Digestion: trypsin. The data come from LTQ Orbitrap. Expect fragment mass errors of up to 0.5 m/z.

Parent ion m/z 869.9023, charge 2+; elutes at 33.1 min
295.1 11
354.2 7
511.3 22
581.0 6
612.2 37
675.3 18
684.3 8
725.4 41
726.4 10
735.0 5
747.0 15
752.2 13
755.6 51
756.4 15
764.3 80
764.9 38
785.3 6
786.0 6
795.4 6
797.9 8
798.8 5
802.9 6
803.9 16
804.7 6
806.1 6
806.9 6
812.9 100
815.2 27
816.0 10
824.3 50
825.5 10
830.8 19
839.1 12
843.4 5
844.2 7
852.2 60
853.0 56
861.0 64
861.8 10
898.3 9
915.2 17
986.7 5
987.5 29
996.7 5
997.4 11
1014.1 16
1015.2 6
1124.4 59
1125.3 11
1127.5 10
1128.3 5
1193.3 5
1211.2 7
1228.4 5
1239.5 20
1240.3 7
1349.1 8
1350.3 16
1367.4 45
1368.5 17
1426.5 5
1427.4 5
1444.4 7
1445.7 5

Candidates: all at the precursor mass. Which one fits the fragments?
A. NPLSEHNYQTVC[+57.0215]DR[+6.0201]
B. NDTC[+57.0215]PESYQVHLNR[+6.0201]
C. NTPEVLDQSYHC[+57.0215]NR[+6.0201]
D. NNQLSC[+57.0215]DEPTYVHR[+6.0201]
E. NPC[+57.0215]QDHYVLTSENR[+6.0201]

Candidate E: NPC[+57.0215]QDHYVLTSENR[+6.0201]. Series b and y, matched ions: 2 for A, 6 for B, 5 for C, 3 for D and 18 for E.

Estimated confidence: secure, 99%
Assigned peaks: 295.1: y(2), 511.3: y(4), 612.2: y(5), 675.3: y(11)-H2O²⁺, 684.3: y(11)²⁺, 725.4: y(6), 726.4: y(6) 13C, 735.0: b(6)-NH3, 752.2: b(6), 764.3: y(12)²⁺, 803.9: y(13)-H2O²⁺, 812.9: y(13)²⁺, 824.3: y(7), 825.5: y(7) 13C, 861.0: precursor-H2O²⁺, 898.3: b(7)-NH3, 915.2: b(7), 987.5: y(8), 1014.1: b(8), 1015.2: b(8) 13C, 1124.4: y(9), 1125.3: y(9) 13C, 1127.5: b(9), 1128.3: b(9) 13C, 1211.2: b(10)-NH3, 1228.4: b(10), 1239.5: y(10), 1240.3: y(10) 13C, 1367.4: y(11), 1368.5: y(11) 13C, 1426.5: b(12)-H2O, 1444.4: b(12)